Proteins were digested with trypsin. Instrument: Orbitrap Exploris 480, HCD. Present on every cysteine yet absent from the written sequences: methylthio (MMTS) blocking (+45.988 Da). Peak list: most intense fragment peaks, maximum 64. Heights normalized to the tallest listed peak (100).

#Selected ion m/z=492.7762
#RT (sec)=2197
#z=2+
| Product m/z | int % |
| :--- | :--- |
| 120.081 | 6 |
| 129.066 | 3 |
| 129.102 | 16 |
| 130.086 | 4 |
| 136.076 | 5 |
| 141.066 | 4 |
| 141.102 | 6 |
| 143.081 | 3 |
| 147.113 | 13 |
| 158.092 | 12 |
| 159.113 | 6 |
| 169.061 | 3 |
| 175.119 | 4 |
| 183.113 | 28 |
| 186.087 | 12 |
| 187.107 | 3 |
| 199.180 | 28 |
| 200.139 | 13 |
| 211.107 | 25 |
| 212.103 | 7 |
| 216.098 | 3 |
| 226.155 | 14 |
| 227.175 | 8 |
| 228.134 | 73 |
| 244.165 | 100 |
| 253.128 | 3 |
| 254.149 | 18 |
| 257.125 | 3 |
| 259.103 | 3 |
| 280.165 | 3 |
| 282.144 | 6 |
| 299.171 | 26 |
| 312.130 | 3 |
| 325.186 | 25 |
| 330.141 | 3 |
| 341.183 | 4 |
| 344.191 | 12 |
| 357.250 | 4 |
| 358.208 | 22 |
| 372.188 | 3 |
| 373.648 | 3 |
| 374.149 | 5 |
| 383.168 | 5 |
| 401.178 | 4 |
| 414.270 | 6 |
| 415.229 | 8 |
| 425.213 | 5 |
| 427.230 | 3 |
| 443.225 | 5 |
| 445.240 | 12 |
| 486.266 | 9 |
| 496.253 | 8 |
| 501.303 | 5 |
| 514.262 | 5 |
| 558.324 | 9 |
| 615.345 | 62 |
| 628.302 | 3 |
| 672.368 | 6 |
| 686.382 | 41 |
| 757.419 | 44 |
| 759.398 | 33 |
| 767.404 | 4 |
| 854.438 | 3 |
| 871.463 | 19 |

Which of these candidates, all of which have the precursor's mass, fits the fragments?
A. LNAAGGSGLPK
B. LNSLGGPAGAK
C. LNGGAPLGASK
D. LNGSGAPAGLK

A fits best. Matched b and y ions by option: 14 for A, 5 for B, 4 for C and 5 for D.

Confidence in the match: 0.99
Fragment matches:
  129.066 int(AG)
  129.102 y1-H2O
  130.086 y1-NH3
  143.081 int(AA)
  147.113 y1
  158.092 int(NA-CO)
  186.087 int(NA)
  200.139 a2
  211.107 b2-NH3
  226.155 y2-H2O
  228.134 b2
  244.165 y2
  257.125 int(NAA)
  259.103 int(GGSG)
  282.144 b3-NH3
  299.171 b3
  357.250 y3
  414.270 y4
  427.230 b5
  501.303 y5
  558.324 y6
  615.345 y7
  628.302 b8
  686.382 y8
  757.419 y9
  854.438 y10-NH3
  871.463 y10